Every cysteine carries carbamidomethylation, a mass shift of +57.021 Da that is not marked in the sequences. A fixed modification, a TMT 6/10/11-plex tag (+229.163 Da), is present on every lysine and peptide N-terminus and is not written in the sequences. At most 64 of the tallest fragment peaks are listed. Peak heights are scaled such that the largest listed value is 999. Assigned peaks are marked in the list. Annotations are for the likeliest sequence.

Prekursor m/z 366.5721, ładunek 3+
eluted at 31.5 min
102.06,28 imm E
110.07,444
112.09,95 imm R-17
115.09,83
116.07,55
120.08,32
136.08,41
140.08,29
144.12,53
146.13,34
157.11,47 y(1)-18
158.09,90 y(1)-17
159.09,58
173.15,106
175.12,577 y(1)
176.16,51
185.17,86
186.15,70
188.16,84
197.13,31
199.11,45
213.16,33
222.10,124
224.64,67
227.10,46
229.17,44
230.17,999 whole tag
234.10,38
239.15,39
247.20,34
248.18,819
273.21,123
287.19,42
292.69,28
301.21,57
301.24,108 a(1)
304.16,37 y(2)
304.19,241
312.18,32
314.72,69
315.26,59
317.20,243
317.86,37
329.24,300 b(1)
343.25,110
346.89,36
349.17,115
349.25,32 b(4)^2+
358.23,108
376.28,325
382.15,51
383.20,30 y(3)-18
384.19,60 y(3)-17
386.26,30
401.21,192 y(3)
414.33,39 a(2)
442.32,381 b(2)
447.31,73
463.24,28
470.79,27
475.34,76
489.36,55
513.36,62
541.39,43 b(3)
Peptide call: VLVRPER (firm, 99%)
Modifications: only the fixed ones; Theoretical neutral mass: 1096.6920 Da

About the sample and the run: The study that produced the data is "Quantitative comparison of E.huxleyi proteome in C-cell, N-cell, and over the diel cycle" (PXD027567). The biological source of the sample is Emiliania huxleyi. For digestion, trypsin was used. Note that the data were acquired on Q Exactive HF with HCD fragmentation.